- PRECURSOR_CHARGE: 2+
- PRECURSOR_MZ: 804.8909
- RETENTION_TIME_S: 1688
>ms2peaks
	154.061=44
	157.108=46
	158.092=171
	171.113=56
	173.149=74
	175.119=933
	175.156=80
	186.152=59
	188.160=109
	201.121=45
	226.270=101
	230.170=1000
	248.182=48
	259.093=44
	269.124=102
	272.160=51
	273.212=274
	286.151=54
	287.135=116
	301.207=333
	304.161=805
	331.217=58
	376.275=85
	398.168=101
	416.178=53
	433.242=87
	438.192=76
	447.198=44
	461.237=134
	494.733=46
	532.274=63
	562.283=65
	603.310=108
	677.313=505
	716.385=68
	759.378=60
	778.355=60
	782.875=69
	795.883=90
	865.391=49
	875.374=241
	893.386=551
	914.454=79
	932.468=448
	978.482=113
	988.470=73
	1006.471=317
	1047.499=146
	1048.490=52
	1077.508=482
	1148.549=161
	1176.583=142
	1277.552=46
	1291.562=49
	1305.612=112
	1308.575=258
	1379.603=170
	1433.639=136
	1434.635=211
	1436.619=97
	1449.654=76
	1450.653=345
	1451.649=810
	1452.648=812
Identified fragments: 157.108 [y1-H2O]; 158.092 [y1-NH3]; 171.113 [int AV]; 175.119 [y1]; 201.121 [int SL]; 230.170 [whole tag]; 259.093 [int EE]; 272.160 [int SLA]; 273.212 [a1]; 286.151 [y2-H2O]; 287.135 [y2-NH3]; 301.207 [b1]; 304.161 [y2]; 416.178 [y3-NH3]; 433.242 [a2]; 461.237 [b2]; 532.274 [y4]; 562.283 [b3]; 603.310 [y5]; 677.313 [b4]; 795.883 [precursor-H2O^2]; 865.391 [a6]; 875.374 [b6-H2O]; 893.386 [b6]; 914.454 [y8-H2O]; 932.468 [y8]; 978.482 [a7]; 988.470 [b7-H2O]; 1006.471 [b7]; 1047.499 [y9]; 1077.508 [b8]; 1148.549 [y10]; 1176.583 [b9]; 1305.612 [b10]; 1308.575 [y11]
Call: (tmt)-AC(cam)TDESLAVEER
Estimated confidence: confident
Calculated monoisotopic mass: 1607.7664 Da; Mass error: +0.5 ppm; Intensity explained: 67%; Bonds covered: 10 of 11; Observed mass: 1607.767 Da; Residues the ladder does not order: E5-S6

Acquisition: The specimen is from Homo sapiens. Sample details: strain: SaOS-2; material: osteosarcoma cells; tmt mix: MST4 overexpression and empty vector control, three replicates each. Protease for the digest: trypsin. Which instrument and fragmentation? Orbitrap Fusion and HCD.